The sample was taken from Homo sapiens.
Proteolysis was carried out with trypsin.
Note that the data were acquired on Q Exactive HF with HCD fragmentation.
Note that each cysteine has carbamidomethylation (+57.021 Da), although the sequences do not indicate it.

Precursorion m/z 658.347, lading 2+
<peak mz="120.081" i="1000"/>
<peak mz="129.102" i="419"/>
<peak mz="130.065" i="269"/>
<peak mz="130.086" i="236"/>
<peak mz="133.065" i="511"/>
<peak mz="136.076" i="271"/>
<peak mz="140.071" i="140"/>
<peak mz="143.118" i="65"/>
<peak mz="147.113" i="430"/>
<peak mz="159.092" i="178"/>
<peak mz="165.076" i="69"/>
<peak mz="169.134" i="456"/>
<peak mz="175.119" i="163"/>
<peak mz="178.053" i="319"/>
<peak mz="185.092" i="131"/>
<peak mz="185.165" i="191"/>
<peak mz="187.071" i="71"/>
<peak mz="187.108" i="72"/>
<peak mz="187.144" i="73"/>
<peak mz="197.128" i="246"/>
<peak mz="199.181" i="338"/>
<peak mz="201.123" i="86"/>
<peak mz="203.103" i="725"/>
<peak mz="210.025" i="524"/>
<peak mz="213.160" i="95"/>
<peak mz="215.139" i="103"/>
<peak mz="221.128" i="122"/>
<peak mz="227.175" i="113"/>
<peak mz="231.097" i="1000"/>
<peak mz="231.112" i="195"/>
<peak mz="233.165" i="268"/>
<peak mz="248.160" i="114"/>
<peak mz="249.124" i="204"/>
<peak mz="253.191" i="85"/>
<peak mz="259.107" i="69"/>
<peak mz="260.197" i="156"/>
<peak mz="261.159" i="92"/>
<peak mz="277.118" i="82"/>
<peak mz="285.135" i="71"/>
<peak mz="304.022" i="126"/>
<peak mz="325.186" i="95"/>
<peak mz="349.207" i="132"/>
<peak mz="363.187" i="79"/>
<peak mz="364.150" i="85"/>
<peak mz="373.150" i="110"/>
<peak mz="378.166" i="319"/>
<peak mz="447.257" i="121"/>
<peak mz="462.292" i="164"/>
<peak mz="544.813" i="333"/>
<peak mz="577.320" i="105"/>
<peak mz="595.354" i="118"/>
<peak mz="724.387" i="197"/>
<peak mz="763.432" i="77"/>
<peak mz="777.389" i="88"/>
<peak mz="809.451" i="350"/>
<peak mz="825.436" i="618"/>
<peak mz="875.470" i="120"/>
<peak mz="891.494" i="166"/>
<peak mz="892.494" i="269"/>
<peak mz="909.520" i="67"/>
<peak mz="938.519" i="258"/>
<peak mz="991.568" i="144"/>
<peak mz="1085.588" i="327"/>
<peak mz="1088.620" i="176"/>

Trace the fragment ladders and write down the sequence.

From precursor m/z 658.347 and charge 2+, the neutral mass comes to 1314.679 Da.

Series: y; read from: C-terminus; start: water plus a proton (19.018):
y1 147.113: +128.095 = K
y2 248.160: +101.047 = T
y3 349.207: +101.047 = T
y4 462.292: +113.085 = L/I
y5 577.320: +115.028 = D
y6 724.387: +147.067 = F
y7 825.436: +101.049 = T
y8 938.519: +113.083 = L/I
y9 1085.588: +147.069 = F
Step from the final y ion to the whole peptide (MH+): 230.10 = possibly E + T, or M + V (order not shown)

b ions, from the N-terminus, starting at a proton (1.007):
b2 231.097: +230.090 = possibly E + T, or M + V (order not shown)
b3 378.166: +147.069 = F

These steps get as far as (230.090 Da)FLTFDLTTK, leaving the gaps open. I and L are not distinguished.

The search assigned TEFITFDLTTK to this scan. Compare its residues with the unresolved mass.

- TE: calculated 230.090, observed 230.090
The whole peptide comes to 1314.671 Da, against 1314.679 measured.

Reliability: confident, 99%
Annotated peaks: {"120.081": "immonium F", "129.102": "y1-18", "130.086": "y1-17", "147.113": "y1", "203.103": "a2", "231.097": "b2", "248.160": "y2", "349.207": "y3", "364.150": "int(TFD)", "378.166": "b3", "462.292": "y4", "577.320": "y5", "724.387": "y6", "825.436": "y7", "938.519": "y8", "1085.588": "y9"}